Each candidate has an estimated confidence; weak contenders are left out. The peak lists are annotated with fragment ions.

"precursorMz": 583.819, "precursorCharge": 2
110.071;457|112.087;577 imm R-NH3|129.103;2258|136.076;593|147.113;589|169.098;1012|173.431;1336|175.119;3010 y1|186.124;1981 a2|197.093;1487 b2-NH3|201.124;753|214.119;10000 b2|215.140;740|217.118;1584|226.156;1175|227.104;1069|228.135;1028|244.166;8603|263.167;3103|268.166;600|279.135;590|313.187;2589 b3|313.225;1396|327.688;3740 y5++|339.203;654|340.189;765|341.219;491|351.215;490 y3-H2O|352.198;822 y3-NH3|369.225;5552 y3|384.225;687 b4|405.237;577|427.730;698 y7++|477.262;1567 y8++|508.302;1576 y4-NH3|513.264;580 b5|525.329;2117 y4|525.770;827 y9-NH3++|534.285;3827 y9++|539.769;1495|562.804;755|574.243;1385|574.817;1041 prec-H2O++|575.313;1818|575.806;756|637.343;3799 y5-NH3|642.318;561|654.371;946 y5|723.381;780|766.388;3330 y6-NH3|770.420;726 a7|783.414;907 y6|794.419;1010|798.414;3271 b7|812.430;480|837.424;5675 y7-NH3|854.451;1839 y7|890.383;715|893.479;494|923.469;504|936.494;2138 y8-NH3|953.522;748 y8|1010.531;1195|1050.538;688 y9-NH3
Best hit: VNVAEERPPR
Estimated confidence: high
Theoretical neutral mass: 1165.6204 Da | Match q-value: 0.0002 | Precursor neutral mass: 1165.623 Da | Residues whose order the peaks leave open: none

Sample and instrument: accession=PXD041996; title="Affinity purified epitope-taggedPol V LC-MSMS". Taxon: Arabidopsis thaliana. Sample conditions: strain: T87 cell line; material: cultured cells; genotype: stably expressing 3xFLAG-10xHis-NRPE1 and GFP; extract: anti-FLAG affinity purified Pol V complex; medium: JPL3 medium. Digestion of the proteins employed trypsin. Acquisition: HCD on Q Exactive.